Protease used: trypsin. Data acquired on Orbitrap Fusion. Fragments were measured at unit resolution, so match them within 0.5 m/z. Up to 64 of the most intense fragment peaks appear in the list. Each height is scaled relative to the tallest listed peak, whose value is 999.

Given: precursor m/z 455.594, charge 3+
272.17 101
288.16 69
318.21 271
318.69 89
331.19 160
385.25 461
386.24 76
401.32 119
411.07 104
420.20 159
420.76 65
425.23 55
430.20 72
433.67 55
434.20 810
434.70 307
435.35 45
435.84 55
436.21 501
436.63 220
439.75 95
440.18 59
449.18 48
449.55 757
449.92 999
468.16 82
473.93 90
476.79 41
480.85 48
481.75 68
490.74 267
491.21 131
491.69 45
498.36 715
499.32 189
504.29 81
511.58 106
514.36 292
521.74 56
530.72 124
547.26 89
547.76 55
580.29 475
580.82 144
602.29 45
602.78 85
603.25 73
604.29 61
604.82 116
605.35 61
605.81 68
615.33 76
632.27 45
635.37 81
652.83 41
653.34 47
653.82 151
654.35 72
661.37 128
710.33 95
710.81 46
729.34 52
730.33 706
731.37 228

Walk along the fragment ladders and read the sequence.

Given a precursor m/z of 455.594 and a charge of 3+, the neutral mass equals 1363.760 Da.

Reading the y ions from the C-terminus, with water plus a proton (19.018) as the start:
y2 272.17: +253.15 = a gap consistent with P + R
y3 385.25: +113.08 = L/I
y4 498.36: +113.11 = L/I
y5 635.37: +137.01 = H
From the end of the y ladder to the whole peptide (MH+): 729.40 = unidentified residues

For the b series, read from the N-terminus and start from a proton (1.007):
b1 468.16: +467.15 = Y with the terminal +304.21
b2 615.33: +147.17 = F
b3 730.33: +115.00 = D

Result: [+304.2071]-YFDHLL[253.15], incomplete where a mass is shown. Mass does not tell L from I, so L stands for either.

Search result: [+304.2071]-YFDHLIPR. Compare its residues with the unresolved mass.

The gap of 253.15 is PR, calculated 253.154.
Total: 1363.757 Da calculated, 1363.760 Da from the precursor.

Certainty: almost certain, 99%
Marked peaks: 272.17: y2; 318.21: y5^2; 385.25: y3; 386.24: y3 isotope; 434.20: b4^2; 468.16: b1; 490.74: b5^2; 498.36: y4; 499.32: y4 isotope; 547.26: b6^2; 615.33: b2; 635.37: y5; 730.33: b3; 731.37: b3 isotope